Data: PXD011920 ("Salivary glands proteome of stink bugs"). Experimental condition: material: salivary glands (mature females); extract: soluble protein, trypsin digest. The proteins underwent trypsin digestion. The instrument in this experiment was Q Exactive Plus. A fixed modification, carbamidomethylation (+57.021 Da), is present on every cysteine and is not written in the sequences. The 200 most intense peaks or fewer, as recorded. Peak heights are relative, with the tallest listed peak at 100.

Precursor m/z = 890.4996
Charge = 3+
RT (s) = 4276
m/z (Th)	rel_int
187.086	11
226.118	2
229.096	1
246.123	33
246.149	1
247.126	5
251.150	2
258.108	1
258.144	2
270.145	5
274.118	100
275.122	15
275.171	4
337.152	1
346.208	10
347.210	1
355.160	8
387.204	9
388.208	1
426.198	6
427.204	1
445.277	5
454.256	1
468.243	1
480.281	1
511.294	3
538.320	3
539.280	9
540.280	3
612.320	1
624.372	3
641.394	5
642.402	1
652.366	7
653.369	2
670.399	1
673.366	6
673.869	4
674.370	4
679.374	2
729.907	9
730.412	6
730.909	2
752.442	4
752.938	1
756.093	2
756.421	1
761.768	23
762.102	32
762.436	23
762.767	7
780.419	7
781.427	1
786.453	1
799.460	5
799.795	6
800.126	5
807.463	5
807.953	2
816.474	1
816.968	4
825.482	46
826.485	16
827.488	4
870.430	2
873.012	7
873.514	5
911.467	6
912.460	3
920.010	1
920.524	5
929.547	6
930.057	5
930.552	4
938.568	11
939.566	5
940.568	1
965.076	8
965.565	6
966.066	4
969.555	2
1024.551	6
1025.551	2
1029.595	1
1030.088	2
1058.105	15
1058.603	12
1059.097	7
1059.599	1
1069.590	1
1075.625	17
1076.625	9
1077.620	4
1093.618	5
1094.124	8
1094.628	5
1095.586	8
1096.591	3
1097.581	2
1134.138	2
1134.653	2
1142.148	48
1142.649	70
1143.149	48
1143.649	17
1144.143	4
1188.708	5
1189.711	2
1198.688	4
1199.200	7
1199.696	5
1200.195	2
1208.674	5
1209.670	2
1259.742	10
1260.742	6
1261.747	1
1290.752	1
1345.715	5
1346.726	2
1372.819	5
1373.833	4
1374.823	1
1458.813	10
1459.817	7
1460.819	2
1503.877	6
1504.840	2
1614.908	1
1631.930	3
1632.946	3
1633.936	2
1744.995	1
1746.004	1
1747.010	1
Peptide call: SWLPAGEALLQMIAIHLPSPVVAQK (99%)
Modifications: none
Monoisotopic mass: 2668.4775 Da
Error: -0.2 ppm
Measured neutral mass: 2668.477 Da
Residues whose order the peaks leave open: S1-W2, P18-S19, P20-V21, Q24-K25
Annotated peaks:
PAG internal	226.118
a2	246.123
a2 13C	247.126
IH internal	251.150
AGE internal	258.108
y2-NH3	258.144
b2	274.118
b2 13C	275.122
y2	275.171
y3	346.208
y3 13C	347.210
PAGE internal	355.160
b3	387.204
b3 13C	388.208
PAGEA internal	426.198
PAGEA internal 13C	427.204
y4	445.277
PSPVV internal	480.281
y10^2	538.320
PAGEAL internal	539.280
PAGEAL internal 13C	540.280
b6	612.320
y6-NH3	624.372
y6	641.394
y6 13C	642.402
y14^2	752.442
y14^2 13C	752.938
y22^3	761.768
y22^3 13C	762.102
y22^3 13C2	762.436
y22^3 13C3	762.767
y23^3	799.460
y23^3 13C	799.795
y23^3 13C2	800.126
y8-H2O	807.463
y15-NH3^2	807.953
y15^2	816.474
y8	825.482
y8 13C	826.485
y8 13C2	827.488
y16^2	873.012
y16^2 13C	873.514
y17^2	929.547
y17^2 13C	930.057
y17^2 13C2	930.552
y9	938.568
y9 13C	939.566
y9 13C2	940.568
y18^2	965.076
y19^2	1029.595
y19^2 13C	1030.088
y20^2	1058.105
y20^2 13C	1058.603
y20^2 13C2	1059.097
y20^2 13C3	1059.599
y10	1075.625
y10 13C	1076.625
y10 13C2	1077.620
y21^2	1093.618
y21^2 13C	1094.124
y21^2 13C2	1094.628
y22^2	1142.148
y22^2 13C	1142.649
y22^2 13C2	1143.149
y22^2 13C3	1143.649
y11	1188.708
y11 13C	1189.711
y23^2	1198.688
y23^2 13C	1199.200
y23^2 13C2	1199.696
y23^2 13C3	1200.195
y12	1259.742
y12 13C	1260.742
y12 13C2	1261.747
y13	1372.819
y13 13C	1373.833
y14	1503.877
y15-NH3	1614.908
y15	1631.930
y15 13C	1632.946
y15 13C2	1633.936
y16	1744.995
y16 13C	1746.004
y16 13C2	1747.010